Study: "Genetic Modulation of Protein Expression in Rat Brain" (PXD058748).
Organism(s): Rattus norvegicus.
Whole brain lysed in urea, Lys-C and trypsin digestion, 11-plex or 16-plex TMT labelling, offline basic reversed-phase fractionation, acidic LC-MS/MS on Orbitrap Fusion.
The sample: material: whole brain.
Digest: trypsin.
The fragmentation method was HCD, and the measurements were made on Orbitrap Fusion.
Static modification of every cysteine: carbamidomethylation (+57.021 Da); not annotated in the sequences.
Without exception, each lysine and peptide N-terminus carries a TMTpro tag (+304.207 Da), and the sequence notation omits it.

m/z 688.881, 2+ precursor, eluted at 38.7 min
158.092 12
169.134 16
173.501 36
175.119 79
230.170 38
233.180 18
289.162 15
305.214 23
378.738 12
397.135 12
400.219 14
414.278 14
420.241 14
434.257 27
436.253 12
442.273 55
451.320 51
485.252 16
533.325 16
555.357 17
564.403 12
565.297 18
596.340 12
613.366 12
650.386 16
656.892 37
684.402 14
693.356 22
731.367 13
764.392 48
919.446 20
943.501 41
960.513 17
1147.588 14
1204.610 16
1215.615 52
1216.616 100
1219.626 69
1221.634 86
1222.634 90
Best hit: EVCAPVIER
Match probability: 0.99
Close rivals: none found
Modified residues: only the fixed ones
Molecular formula: C53[13C]7H102N14[15N]2O18S
Explained intensity: 28%
Observed mass: 1375.747 Da
Residues whose order the peaks leave open: P5-V6, I7-E8
Ions assigned: y(1) 175.119, b(4) 764.392, y(8) 943.501, b(1) 434.257, intact tag 305.214, b(3) 693.356, b(6) 960.513, b(2) 533.325, y(6) 684.402, y(3)-17 400.219, y(5) 613.366, y(1)-17 158.092, y(5)-17 596.340